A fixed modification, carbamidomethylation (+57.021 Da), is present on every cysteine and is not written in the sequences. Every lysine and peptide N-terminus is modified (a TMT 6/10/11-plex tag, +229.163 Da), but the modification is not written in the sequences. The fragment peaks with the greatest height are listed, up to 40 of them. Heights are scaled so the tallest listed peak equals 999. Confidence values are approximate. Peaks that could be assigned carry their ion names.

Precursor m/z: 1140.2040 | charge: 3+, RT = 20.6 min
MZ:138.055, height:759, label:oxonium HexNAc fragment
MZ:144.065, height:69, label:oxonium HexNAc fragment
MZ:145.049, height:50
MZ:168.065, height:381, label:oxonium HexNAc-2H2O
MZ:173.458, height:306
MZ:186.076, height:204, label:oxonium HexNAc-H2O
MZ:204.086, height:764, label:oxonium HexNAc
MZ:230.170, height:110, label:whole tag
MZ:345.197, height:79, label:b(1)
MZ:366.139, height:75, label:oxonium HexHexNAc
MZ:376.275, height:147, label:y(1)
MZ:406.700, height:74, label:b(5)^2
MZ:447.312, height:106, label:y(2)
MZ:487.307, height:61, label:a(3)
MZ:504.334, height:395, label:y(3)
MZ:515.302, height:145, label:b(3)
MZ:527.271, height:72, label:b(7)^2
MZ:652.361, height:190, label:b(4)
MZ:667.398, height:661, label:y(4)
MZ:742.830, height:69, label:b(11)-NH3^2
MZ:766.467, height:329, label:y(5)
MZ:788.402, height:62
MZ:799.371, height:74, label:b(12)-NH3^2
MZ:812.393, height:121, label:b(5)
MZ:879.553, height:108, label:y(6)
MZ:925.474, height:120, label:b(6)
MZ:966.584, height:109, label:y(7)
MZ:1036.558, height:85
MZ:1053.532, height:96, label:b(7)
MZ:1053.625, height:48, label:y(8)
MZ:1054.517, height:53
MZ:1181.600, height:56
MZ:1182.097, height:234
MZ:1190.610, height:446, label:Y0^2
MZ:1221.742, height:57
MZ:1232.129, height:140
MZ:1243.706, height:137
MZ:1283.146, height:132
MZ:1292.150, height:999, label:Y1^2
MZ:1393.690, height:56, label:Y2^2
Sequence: DGIHCLQCN(+1038.38)SSLVYGAK
Probability: 0.90
Modified residues: an N-glycan of composition HexNAc2Hex3Fuc1 on N9
Molecular formula: C136[13C]8H234N28[15N]2O60S2
Calculated monoisotopic mass: 3417.5832 Da
Mass error: +2.0 ppm
Bond coverage: 14 of 16
Protein's organism: Homo sapiens
Residues the ladder does not order: G2-I3, C8-N9

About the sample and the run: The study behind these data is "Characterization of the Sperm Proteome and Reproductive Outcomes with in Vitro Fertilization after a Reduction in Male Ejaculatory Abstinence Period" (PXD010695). Taxon: Homo sapiens. Recorded for this sample: material: sperm from semen; clinical group: normal. The peptides come from proteins digested with trypsin. MS2 spectra: HCD, acquired on Orbitrap Fusion.